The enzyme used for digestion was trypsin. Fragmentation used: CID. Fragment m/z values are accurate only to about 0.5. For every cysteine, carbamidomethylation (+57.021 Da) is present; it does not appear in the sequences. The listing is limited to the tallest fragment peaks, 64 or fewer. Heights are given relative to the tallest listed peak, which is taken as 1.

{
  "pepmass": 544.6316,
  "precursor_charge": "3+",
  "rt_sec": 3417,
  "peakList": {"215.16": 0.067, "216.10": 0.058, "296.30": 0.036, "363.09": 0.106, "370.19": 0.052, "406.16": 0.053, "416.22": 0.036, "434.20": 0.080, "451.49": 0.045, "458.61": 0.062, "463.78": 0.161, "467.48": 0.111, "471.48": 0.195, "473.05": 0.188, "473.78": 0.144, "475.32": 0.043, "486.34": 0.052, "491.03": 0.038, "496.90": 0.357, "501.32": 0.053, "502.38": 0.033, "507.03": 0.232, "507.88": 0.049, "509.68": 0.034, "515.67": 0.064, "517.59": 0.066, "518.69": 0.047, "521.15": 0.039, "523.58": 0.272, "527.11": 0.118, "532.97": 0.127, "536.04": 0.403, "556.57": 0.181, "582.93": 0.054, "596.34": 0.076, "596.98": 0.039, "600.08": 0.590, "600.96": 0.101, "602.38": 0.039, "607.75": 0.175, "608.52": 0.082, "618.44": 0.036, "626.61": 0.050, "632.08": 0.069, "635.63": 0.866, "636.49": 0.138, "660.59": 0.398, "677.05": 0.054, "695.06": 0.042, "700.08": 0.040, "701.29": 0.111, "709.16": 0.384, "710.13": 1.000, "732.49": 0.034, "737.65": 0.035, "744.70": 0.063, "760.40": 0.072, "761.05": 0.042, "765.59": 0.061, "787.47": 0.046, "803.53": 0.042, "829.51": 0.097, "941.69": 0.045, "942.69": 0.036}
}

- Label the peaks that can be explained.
  y5 618.44 | y8 +PII 941.69 | y8^2+ 471.48 | y9^2+ +A 507.03 | y10^2+ +V 556.57 | y11^2+ +S 600.08 | y12^2+ +A 635.63 | y13^2+ +M[Oxidation] 709.16 | y13^3+ 473.05 | y14^3+ +A 496.90 | b4 363.09 | b5 +A 434.20 | b6 +S 521.15 | b5-18 416.22

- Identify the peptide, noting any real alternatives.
  SGAM[Oxidation]ASVAPIISEVKR
ID confidence: 0.99

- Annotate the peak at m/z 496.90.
  The identity of the m/z 496.90 peak is y14^3+: the last 14 residues (AMASVAPIISEVKR), charge 3+.

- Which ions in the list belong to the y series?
  y5, y8, y9, y10, y11, y12, y13 and y14.

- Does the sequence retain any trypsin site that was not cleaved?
  The peptide has 1, after K15.